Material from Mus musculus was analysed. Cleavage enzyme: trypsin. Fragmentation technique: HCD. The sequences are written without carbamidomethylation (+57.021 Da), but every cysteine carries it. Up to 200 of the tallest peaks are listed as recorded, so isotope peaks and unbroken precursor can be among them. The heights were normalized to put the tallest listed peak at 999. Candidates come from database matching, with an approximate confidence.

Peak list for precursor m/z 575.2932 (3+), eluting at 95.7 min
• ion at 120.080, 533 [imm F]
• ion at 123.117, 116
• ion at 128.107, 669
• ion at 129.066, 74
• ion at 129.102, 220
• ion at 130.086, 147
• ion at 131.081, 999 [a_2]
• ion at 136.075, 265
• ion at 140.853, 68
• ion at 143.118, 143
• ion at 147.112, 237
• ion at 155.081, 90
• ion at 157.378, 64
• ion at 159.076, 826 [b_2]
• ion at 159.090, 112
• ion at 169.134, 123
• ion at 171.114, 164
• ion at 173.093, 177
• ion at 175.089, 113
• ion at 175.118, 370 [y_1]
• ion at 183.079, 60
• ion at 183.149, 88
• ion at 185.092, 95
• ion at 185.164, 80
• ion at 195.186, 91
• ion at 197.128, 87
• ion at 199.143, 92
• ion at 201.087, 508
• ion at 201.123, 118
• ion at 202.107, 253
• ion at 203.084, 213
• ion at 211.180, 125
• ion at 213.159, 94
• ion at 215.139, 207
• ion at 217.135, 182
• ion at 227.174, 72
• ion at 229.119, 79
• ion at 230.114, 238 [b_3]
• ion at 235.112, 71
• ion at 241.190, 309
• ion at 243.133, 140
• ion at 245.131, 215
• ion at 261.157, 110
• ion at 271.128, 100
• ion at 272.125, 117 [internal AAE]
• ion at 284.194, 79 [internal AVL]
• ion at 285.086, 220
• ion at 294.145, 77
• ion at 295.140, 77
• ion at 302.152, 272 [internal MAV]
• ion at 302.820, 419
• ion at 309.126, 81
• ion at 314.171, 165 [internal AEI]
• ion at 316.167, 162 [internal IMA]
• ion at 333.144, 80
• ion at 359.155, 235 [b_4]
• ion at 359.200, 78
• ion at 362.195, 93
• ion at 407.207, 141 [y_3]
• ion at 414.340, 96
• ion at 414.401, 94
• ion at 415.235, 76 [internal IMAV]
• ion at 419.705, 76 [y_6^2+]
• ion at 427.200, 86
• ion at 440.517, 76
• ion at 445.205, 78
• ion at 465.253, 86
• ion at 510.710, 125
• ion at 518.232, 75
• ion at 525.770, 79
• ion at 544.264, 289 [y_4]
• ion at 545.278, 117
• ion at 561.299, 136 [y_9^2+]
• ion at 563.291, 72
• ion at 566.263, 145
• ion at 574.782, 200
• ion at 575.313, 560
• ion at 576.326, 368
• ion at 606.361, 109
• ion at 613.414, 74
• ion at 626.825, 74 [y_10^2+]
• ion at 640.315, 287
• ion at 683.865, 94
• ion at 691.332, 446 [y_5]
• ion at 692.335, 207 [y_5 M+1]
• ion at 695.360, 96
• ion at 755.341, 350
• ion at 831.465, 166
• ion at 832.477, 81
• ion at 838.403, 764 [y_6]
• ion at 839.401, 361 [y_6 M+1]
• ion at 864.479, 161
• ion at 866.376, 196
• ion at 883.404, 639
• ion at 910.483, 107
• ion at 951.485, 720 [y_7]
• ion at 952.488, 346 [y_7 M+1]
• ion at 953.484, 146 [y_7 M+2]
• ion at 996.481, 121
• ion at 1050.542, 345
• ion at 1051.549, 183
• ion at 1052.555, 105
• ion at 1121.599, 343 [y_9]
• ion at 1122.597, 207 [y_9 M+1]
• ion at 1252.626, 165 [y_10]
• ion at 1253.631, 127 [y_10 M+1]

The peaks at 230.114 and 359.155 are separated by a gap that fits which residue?
The gap comes to 129.041. The residue that fits is glutamate (E), residue mass 129.043.

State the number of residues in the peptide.
It contains 15 residues.

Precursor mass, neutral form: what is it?
1722.858 Da, found by subtracting 1.00728 from the m/z and multiplying the difference by 3.

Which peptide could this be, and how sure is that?
#1 SAAEIMAVLFFHTMR 99%

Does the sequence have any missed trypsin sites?
None.

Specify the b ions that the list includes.
b2, b3 and b4.

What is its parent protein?
Transketolase (Tkt, P40142), residues 43 to 57.